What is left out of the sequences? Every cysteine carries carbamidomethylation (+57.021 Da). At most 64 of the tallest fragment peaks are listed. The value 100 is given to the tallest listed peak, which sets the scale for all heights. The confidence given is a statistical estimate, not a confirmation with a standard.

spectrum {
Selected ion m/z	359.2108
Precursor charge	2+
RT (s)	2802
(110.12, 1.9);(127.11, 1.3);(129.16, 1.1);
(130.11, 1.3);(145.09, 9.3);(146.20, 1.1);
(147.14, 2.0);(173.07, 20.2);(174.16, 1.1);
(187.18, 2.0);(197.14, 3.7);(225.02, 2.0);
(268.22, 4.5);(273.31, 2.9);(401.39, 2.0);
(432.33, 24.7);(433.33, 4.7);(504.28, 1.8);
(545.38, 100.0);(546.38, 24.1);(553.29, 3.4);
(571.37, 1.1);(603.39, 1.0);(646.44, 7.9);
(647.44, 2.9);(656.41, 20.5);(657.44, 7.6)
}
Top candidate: ATIDGLK
Estimated confidence: confident, 99%
Molecular formula: C31H56N8O11
Calculated monoisotopic mass: 716.4069 Da
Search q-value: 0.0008
Organism: Bdellovibrio bacteriovorus
Order not fixed by the main ion series: D4-L6
Ions assigned:
a2: 145.09
y1: 147.14
b2: 173.07
b3-H2O: 268.22
y5++: 273.31
y4: 432.33
y4 13C: 433.33
y5: 545.38
y5 13C: 546.38
b6-H2O: 553.29
b6: 571.37
y6: 646.44
y6 13C: 647.44

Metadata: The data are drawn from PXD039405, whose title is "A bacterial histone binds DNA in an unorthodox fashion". Experimental condition: organism: Bdellovibrio bacteriovorus; material: cells; extract: sucrose gradient top fraction (soluble cytosolic proteins); method: LTQ Orbitrap Velos, CID, 120 min stepped gradient. Cleaved with trypsin. These are CID spectra. Expect fragment mass errors of up to 0.5 m/z.